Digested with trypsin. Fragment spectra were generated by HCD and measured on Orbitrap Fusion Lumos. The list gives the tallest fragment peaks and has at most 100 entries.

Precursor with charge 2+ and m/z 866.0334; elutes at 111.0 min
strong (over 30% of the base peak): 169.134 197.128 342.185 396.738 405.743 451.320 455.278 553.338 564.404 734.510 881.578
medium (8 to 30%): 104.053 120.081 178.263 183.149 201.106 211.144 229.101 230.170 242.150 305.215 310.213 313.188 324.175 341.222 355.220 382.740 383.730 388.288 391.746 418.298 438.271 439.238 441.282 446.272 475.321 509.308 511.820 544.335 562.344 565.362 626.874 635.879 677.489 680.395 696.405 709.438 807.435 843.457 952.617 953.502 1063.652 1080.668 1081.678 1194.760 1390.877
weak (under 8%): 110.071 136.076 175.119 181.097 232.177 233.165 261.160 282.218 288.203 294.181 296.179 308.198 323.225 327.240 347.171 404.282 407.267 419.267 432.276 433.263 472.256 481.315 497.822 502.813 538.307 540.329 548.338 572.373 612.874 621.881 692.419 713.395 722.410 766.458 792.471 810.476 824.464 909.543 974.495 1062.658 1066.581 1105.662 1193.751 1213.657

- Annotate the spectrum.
  451.320  y1+ +K[+304.2071]
564.404  y2+ +L
677.489  y3+ +I
734.510  y4+ +G
881.578  y5+ +F
952.617  y6+ +A
1080.668  y7+ +Q
1193.751  y8+ +I
229.101  b2+ +MP
342.185  b3+ +I
439.238  b4+ +P
538.307  b5+ +V
1063.652  y7-NH3+
324.175  b3-H2O+
201.106  a2+
308.198  int PIP
310.213  int IPV
313.188  int IQA
347.171  int QAF
407.267  int PIPV
438.271  int PVIQ
509.308  int PVIQA
104.053  Imm-M
120.081  Imm-F
305.215  intact tag

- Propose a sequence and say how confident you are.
  MPIPVIQAFGILK[+304.2071] 99%

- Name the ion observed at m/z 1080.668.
  That's y7+ at m/z 1080.668, in other words the last 7 residues (QAFGILK), charge 1+.

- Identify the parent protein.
  Fumarate hydratase, mitochondrial (Fh, P97807), residues 85 to 97.

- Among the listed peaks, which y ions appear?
  y1, y2, y3, y4, y5, y6, y7 and y8.